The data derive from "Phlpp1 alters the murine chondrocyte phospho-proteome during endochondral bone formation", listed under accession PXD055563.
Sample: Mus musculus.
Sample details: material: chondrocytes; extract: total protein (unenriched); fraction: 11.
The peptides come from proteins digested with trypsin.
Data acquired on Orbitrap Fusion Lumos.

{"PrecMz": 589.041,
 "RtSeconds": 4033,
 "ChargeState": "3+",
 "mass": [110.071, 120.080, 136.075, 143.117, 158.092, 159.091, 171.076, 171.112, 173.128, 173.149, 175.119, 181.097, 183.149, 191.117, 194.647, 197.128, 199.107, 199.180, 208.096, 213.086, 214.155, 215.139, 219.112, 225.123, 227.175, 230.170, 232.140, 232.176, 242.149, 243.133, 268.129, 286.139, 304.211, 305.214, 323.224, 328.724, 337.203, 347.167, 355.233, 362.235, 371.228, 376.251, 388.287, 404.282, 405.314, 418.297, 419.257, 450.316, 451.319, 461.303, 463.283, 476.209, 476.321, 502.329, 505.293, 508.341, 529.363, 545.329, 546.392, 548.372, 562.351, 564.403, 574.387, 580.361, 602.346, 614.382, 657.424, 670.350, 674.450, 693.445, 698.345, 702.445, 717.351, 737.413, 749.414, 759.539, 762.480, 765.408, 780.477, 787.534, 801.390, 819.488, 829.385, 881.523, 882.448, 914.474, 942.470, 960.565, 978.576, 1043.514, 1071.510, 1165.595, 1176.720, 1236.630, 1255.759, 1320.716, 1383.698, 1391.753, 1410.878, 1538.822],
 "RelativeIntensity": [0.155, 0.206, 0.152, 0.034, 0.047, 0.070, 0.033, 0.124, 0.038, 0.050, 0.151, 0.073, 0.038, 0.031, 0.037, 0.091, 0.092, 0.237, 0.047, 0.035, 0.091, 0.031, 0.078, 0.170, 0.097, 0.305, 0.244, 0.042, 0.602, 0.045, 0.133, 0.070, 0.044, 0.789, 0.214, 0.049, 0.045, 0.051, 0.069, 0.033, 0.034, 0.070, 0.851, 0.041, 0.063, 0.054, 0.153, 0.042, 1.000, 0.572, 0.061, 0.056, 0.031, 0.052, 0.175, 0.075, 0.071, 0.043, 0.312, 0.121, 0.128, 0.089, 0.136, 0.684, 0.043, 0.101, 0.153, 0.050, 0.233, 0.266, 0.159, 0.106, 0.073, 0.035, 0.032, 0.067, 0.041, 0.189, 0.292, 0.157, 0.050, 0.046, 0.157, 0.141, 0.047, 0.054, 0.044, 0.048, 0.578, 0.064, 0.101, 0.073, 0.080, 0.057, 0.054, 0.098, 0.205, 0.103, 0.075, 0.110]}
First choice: IQLK[TMTpro]PTSIEK[TMTpro] (confidence 0.99)
Cleavages seen: 8 of 9 | Protein's organism: Mus musculus | Order not fixed by the main ion series: I1-Q2
Ion assignments: 214.155: a2+, 225.123: b2-NH3+, 242.149: b2+, 268.129: PTS-H2O internal, 286.139: PTS internal, 305.214: cleaved tag, 355.233: b3+, 451.319: y1+, 562.351: y2-H2O+, 580.361: y2+, 674.450: QLK[TMTpro] internal, 693.445: y3+, 759.539: a4+, 762.480: y8++, 780.477: y4+, 787.534: b4+, 881.523: y5+, 960.565: y6-H2O+, 978.576: y6+, 1410.878: y7+